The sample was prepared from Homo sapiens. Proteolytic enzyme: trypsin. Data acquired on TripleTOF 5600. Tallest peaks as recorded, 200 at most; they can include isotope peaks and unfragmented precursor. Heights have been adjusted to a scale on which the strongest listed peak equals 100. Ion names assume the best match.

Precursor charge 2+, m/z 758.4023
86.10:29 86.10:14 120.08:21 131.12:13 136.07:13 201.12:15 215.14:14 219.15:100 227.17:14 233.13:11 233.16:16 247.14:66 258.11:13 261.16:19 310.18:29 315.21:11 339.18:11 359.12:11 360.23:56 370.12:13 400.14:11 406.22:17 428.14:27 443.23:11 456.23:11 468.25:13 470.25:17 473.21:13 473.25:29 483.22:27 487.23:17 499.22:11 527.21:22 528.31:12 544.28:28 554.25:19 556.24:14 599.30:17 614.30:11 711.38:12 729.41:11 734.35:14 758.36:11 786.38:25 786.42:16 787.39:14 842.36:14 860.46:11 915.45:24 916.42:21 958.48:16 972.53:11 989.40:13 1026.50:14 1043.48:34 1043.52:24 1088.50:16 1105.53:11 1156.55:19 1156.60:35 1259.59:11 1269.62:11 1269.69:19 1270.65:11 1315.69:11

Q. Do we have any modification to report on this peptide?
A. None.

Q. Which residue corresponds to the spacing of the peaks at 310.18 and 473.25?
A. The match is tyrosine (Y): gap 163.07, residue mass 163.06.

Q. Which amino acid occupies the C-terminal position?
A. Lysine, K.

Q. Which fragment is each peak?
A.
86.10	imm. L/I
120.08	imm. F
219.15	a(2)
247.14	b(2)
310.18	y(2)
360.23	b(3)
473.25	y(3)
544.28	y(4)
786.42	y(6)
915.45	y(7)
972.53	b(8)
1026.50	y(8)-NH3
1043.52	y(8)
1156.60	y(9)
1269.69	y(10)

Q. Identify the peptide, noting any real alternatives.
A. VFLLQEELAYYK [confident, 99%]

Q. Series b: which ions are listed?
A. b2, b3 and b8.